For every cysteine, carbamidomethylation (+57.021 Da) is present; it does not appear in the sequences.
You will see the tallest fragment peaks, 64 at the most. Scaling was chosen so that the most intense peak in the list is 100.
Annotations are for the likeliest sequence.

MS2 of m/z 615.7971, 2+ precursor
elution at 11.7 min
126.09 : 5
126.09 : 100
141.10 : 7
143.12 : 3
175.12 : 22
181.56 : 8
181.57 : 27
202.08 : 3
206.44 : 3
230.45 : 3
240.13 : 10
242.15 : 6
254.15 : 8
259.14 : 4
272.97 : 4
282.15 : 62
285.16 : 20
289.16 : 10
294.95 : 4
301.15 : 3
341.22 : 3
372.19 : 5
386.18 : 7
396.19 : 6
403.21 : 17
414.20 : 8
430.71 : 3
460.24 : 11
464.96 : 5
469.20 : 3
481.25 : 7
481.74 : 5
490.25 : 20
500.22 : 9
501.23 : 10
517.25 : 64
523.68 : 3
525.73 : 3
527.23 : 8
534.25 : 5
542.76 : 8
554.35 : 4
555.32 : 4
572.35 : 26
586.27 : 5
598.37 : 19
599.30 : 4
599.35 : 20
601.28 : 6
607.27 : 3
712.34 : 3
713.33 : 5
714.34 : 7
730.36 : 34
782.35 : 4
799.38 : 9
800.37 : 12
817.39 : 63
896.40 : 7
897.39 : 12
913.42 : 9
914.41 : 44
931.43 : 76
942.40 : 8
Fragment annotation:
y1+: 175.12
y2+: 289.16
y3+: 403.21
y4+: 517.25
y6+: 730.36
y7+: 817.39
y8+: 931.43
b3+: 414.20
b4+: 501.23
b6+: 714.34
y3-NH3+: 386.18
y4-NH3+: 500.22
y6-NH3+: 713.33
y7-H2O+: 799.38
y7-NH3+: 800.37
y8-H2O+: 913.42
y8-NH3+: 914.41
y9-NH3++: 542.76
b2-H2O+: 282.15
b3-H2O+: 396.19
internal-NS: 202.08
internal-K[+42.0106]N: 285.16
internal-SNV: 301.15
internal-K[+42.0106]NS: 372.19
Imm-K(ac)-NH3: 126.09
Imm-K(ac): 143.12
Likeliest peptide: [+42.0106]-SK[+42.0106]NSNVNNNR
Probability: 99%
Lower-ranked matches: none in contention
Modified residues: acetylation on the N-terminus and acetylation on K2
Chemical formula: C47H79N19O20
Calculated mass: 1229.5749 Da
Precursor mass error: +3.9 ppm
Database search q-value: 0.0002
Protein match: Protein SSD1 (SSD1, P24276)
Position in protein: 2-11
Protein's organism: Saccharomyces cerevisiae

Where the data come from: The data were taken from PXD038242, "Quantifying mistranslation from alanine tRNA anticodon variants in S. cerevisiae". The specimen is from Saccharomyces cerevisiae. The digesting enzyme was trypsin. Instrument: Orbitrap Eclipse, HCD.